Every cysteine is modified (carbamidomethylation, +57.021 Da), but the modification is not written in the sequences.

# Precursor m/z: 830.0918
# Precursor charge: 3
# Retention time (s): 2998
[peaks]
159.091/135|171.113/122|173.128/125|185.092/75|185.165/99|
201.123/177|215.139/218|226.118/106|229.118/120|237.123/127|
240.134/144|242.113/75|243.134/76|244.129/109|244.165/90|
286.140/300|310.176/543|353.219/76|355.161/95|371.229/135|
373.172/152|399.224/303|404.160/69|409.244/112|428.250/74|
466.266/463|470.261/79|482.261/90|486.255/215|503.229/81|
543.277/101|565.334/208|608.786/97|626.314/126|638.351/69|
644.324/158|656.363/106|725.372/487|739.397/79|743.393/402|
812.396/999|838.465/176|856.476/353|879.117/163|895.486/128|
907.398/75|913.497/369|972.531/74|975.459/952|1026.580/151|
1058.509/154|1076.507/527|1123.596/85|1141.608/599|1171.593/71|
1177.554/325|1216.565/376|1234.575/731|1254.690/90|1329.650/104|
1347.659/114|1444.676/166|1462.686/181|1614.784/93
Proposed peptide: DKELGTVIGIDLGTTYSCVGVYK
Assignment confidence: confident, 99%
Other possibilities: none
Chemical formula: C110H178N26O37S; Precursor mass error: -1.3 ppm; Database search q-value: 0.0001; Source protein: Endoplasmic reticulum chaperone BiP (Hsc70-3, P29844); Location: 25-47; Observed mass: 2487.254 Da
Interpreted peaks:
| m/z | ion |
|---|---|
| 812.396 | y7 |
| 975.459 | y8 |
| 1234.575 | y11 |
| 1141.608 | b11 |
| 310.176 | y2 |
| 1076.507 | y9 |
| 466.266 | y4 |
| 743.393 | b7 |
| 1216.565 | y11-H2O |
| 913.497 | b9 |
| 856.476 | b8 |
| 1177.554 | y10 |
| 399.224 | int. IGID |
| 286.140 | int. GID |
| 215.139 | int. EL-CO |
| 486.255 | b4 |
| 565.334 | y5 |
| 1462.686 | y13 |
| 201.123 | int. TV |
| 838.465 | b8-H2O |
| 1444.676 | y13-H2O |
| 644.324 | b6 |
| 373.172 | b3 |
| 1026.580 | b10 |
| 371.229 | int. KEL |
| 895.486 | b9-H2O |
| 626.314 | b6-H2O |
| 173.128 | int. TV-CO |
| 171.113 | int. LG |
| 229.118 | int. ID |
| 1347.659 | y12 |
| 409.244 | y3 |
| 244.129 | b2 |
| 656.363 | b13++ |
| 226.118 | b2-H2O |
| 1329.650 | y12-H2O |
| 543.277 | b5 |
| 608.786 | y11-H2O++ |
| 355.161 | b3-H2O |
| 1614.784 | y15-H2O |
| 1254.690 | b12 |
| 1123.596 | b11-H2O |
| 243.134 | int. EL |
| 353.219 | int. KEL-H2O |
| 428.250 | int. KELG |
| 404.160 | int. SCVG |

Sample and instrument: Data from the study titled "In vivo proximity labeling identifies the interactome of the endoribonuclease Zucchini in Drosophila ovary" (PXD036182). Species of origin: Drosophila melanogaster. Conditions of this sample: material: ovary; genotype: transgenic Zucchini-TurboID; treatment: bait: Zucchini-TurboID; extract: streptavidin-enriched biotinylated peptides. Protein cleavage by trypsin. The instrument in this experiment was Orbitrap Eclipse; ions were fragmented by HCD.